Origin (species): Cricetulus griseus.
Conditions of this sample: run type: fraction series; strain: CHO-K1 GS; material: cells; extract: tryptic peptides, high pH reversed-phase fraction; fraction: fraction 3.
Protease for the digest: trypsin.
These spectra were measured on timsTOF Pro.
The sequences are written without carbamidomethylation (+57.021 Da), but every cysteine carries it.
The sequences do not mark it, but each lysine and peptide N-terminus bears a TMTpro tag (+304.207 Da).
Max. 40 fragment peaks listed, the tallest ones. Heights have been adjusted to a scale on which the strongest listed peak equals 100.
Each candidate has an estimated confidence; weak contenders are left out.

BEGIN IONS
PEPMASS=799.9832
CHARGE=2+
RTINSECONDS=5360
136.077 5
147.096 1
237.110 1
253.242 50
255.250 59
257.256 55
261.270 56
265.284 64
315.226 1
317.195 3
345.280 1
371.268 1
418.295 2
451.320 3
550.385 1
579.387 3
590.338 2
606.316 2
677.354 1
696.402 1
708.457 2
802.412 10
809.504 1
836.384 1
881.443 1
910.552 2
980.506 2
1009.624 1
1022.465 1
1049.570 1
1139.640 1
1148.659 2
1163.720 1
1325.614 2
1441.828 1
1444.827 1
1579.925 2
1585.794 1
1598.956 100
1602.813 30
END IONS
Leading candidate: IGDVTTSAVK
Est. probability: 90%
Modified residues: only the fixed ones; Elemental formula: C58[13C]14H125N13[15N]4O22; Calculated mass: 1597.9536 Da; Intensity explained: 25%; Precursor neutral mass: 1597.952 Da; Residues whose order the peaks leave open: G2-D3, S7-A8
Peak annotations: y1 (451.320), y2 (550.385), y4 (708.457), y5 (809.504), y6 (910.552), y7 (1009.624), b1 (418.295), b3 (590.338), b8 (1049.570), b9 (1148.659), parent (1598.956)